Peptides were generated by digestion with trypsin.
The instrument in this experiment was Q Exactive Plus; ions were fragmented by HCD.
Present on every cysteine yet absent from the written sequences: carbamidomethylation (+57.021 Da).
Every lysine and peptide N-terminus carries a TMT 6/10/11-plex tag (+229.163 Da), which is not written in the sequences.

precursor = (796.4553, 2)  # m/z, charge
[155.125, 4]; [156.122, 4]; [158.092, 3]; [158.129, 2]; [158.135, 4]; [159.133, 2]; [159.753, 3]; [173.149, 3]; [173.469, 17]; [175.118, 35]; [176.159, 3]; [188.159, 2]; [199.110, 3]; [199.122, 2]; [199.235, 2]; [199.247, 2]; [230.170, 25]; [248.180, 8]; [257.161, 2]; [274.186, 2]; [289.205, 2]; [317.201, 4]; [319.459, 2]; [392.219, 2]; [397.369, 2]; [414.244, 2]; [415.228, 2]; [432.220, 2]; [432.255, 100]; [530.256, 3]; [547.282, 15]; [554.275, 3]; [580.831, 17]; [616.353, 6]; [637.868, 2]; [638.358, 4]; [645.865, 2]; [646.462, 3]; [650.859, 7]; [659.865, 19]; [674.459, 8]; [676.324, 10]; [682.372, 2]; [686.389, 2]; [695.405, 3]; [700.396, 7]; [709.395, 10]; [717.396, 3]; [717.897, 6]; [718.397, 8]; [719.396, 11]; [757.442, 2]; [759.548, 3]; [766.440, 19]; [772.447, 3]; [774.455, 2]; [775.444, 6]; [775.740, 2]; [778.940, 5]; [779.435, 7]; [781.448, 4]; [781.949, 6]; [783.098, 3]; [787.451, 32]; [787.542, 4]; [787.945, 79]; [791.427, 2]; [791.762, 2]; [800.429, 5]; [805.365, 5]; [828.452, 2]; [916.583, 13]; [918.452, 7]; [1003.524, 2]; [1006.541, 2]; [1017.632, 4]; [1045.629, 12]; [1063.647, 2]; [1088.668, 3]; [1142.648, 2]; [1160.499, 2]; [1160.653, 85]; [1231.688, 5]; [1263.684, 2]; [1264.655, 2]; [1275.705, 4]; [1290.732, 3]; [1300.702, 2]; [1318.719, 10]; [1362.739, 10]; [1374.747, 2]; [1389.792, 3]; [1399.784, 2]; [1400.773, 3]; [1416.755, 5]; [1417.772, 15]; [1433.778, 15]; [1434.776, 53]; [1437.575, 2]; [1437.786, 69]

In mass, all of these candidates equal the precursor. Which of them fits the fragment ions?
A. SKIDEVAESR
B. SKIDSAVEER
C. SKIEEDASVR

Answer: C

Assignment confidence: 0.99
Identified fragments:
mz,ion
158.092,y1-NH3
175.118,y1
230.170,tag ion
257.161,y2-NH3
274.186,y2
289.205,a1
317.201,b1
414.244,y4-H2O
415.228,y4-NH3
432.255,y4
530.256,y5-NH3
547.282,y5
580.831,b6(2+)
616.353,b7(2+)
638.358,y9(2+)
646.462,a2
650.859,b8-H2O(2+)
659.865,b8(2+)
674.459,b2
676.324,y6
700.396,b9-H2O(2+)
709.395,b9(2+)
759.548,a3
787.451,p-H2O(2+)
787.542,b3
787.945,p-NH3(2+)
805.365,y7
916.583,b4
918.452,y8
1017.632,a5
1045.629,b5
1142.648,b6-H2O
1160.653,b6
1231.688,b7
1275.705,y9
1290.732,a8
1300.702,b8-H2O
1318.719,b8
1399.784,b9-H2O
1400.773,b9-NH3